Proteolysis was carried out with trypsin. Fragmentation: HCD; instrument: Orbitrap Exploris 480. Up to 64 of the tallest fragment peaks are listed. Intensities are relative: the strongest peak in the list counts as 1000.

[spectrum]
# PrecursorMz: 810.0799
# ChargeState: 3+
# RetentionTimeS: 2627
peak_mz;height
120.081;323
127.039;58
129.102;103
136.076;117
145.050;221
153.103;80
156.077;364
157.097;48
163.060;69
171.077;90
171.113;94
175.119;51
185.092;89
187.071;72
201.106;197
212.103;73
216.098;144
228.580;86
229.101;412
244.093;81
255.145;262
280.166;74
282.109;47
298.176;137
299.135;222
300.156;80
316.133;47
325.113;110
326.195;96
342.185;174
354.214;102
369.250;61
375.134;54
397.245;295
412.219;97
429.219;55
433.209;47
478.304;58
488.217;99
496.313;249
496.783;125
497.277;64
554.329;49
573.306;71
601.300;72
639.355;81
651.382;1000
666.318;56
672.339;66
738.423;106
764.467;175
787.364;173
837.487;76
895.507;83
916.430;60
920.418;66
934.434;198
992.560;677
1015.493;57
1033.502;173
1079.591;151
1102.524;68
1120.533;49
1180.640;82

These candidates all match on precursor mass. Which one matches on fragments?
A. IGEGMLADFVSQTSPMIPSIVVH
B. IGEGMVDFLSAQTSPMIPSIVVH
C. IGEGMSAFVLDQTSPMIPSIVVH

A
Matched b and y ion counts: 21 for A, 16 for B and 16 for C.

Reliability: very strong
Peak labels: 120.081: immonium F, 153.103: b2-H2O+, 156.077: y1+, 157.097: SP-CO internal, 171.113: b2+, 185.092: SP internal, 187.071: GE internal, 201.106: PM-CO internal, 216.098: SQ internal, 229.101: PM internal, 244.093: GEG internal, 255.145: y2+, 280.166: IPS-H2O internal, 298.176: IPS internal, 300.156: b3+, 316.133: SPM internal, 326.195: y6++, 342.185: PMI internal, 354.214: y3+, 375.134: GEGM internal, 397.245: PSIV internal, 429.219: SPMI internal, 433.209: ADFV internal, 488.217: b5+, 496.313: PSIVV internal, 496.783: y9++, 554.329: y5+, 573.306: a6+, 601.300: b6+, 639.355: PMIPSI internal, 651.382: y6+, 672.339: b7+, 764.467: y7+, 787.364: b8+, 895.507: y8+, 916.430: b9-H2O+, 934.434: b9+, 992.560: y9+, 1015.493: b10-H2O+, 1033.502: b10+, 1079.591: y10+, 1102.524: b11-H2O+, 1120.533: b11+, 1180.640: y11+